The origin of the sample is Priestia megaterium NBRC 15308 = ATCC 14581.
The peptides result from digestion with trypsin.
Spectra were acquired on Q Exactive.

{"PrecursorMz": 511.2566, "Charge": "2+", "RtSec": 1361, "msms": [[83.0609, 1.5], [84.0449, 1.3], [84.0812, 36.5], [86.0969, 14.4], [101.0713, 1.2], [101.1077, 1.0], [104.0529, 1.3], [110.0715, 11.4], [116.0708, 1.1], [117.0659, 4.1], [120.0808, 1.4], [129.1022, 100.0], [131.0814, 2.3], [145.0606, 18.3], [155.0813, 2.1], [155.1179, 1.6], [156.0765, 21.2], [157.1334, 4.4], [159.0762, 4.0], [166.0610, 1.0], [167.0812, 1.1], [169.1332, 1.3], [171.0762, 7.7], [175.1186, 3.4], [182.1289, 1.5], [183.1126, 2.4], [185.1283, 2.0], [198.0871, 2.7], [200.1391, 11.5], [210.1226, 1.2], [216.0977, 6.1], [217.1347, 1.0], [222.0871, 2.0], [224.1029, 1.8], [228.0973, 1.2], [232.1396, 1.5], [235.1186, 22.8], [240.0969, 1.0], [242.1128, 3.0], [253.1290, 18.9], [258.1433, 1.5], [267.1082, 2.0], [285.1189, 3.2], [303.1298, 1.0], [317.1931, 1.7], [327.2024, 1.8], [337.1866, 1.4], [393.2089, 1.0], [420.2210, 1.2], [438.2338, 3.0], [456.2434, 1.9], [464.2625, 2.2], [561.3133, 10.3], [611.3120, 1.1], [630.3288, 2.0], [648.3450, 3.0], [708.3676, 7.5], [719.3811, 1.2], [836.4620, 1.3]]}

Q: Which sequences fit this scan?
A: SGASASPFAAR - confident, 99%

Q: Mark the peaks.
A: {"a2": 117.0659, "immonium F": 120.0808, "b2": 145.0606, "y1": 175.1186, "b3-H2O": 198.0871, "b3": 216.0977, "b4-H2O": 285.1189, "b4": 303.1298, "y3": 317.1931, "y4": 464.2625, "y5": 561.3133, "y6-H2O": 630.3288, "y6": 648.3450, "y7": 719.3811}

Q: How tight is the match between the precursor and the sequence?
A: Since the calculated m/z is 511.2567, the error works out to -0.2 ppm.